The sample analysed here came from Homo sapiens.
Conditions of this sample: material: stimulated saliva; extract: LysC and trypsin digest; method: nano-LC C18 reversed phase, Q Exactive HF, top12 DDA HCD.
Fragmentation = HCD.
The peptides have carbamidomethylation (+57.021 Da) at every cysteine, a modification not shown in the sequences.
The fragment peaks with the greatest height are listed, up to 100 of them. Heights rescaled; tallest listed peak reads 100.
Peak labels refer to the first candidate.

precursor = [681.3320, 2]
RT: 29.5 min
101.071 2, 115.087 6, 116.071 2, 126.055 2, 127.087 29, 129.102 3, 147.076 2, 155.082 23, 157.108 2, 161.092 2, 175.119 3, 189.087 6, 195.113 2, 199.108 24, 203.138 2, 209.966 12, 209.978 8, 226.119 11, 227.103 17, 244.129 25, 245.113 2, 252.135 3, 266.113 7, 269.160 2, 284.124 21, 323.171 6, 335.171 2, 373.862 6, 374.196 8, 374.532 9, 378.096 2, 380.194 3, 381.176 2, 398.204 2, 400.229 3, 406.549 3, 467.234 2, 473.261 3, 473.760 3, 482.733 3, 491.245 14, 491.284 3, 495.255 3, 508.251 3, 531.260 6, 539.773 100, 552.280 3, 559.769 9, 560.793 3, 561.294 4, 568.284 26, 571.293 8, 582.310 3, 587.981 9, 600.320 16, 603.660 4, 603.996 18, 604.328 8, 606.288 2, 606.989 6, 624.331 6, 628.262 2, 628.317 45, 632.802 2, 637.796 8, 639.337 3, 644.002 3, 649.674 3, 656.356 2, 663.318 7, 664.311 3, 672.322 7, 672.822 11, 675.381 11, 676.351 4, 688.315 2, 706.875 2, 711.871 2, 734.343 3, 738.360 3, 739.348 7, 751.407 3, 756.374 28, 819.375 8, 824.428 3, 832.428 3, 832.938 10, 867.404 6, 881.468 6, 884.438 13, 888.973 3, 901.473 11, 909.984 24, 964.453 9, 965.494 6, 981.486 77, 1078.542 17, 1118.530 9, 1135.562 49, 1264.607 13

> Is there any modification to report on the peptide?
Yes. To be listed: deamidation on Q2.

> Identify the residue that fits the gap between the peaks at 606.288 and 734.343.
The gap amounts to 128.055; the matching residue is glutamine (Q) at residue mass 128.059.

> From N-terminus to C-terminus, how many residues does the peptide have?
Length: 13 residues.

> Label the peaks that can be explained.
147.076: y1
244.129: y2
400.229: y3
571.293: y5
628.317: y6
756.374: y7
884.438: y8
981.486: y9
491.245: y9++
1078.542: y10
539.773: y10++
1135.562: y11
568.284: y11++
1264.607: y12
632.802: y12++
227.103: b2
284.124: b3
381.176: b4
606.288: b6
734.343: b7
1118.530: b11
559.769: b11++
226.119: y2-H2O
739.348: y7-NH3
867.404: y8-NH3
964.453: y9-NH3
482.733: y9-NH3++
531.260: y10-NH3++
266.113: b3-H2O
199.108: a2
672.322: parent-H2O++
672.822: parent-NH3++
127.087: internal GP-CO
155.082: internal GP
195.113: internal PP
252.135: internal GPP
323.171: internal PPQ
380.194: internal GPPQ
508.251: internal PPQQG
101.071: Imm-Q

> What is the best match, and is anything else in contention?
  PQ(+0.98)GPPQQGGNRPQ, 0.99

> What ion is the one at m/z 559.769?
The peak at m/z 559.769 comes from b11++, that is, the first 11 residues (PQGPPQQGGNR), charge 2+.